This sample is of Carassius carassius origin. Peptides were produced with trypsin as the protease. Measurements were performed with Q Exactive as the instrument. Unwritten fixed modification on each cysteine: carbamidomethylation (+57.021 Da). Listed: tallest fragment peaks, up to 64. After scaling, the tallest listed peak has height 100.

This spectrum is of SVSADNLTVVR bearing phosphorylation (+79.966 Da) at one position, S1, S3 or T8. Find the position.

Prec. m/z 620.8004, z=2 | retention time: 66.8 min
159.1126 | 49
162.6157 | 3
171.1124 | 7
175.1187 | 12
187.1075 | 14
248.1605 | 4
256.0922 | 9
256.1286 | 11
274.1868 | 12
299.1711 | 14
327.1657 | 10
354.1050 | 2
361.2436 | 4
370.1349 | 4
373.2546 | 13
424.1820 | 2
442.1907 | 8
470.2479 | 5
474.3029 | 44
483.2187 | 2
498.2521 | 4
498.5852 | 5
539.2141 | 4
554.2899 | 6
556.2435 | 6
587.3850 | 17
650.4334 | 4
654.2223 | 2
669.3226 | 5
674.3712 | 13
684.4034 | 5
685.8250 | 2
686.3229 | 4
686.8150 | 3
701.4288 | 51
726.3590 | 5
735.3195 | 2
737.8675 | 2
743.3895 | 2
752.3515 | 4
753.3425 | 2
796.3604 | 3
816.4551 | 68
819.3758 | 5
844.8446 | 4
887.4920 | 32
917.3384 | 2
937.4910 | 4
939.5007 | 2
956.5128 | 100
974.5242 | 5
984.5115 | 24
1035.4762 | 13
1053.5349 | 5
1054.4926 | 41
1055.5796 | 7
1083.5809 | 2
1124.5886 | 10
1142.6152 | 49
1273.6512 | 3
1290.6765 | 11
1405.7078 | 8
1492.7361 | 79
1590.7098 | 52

It is on S3, making the peptide SVS[Phospho]ADNLTVVR. Ion(s) b2 at 187.1075 and y9 at 1054.4926: match for S3, no match for S1. Take y4 at 474.3029, y6 at 701.4288 and y7 at 816.4551: this evidence fits S3 and not T8.

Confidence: 0.99
Identified fragments: 159.1126 -> a2, 175.1187 -> y1, 187.1075 -> b2, 256.1286 -> b3-H3PO4, 274.1868 -> y2, 327.1657 -> b4-H3PO4, 354.1050 -> b3, 373.2546 -> y3, 442.1907 -> b5-H3PO4, 474.3029 -> y4, 587.3850 -> y5, 669.3226 -> b7-H3PO4, 684.4034 -> y6-NH3, 701.4288 -> y6, 816.4551 -> y7, 887.4920 -> y8, 956.5128 -> y9-H3PO4, 1054.4926 -> y9, 1055.5796 -> y10-H3PO4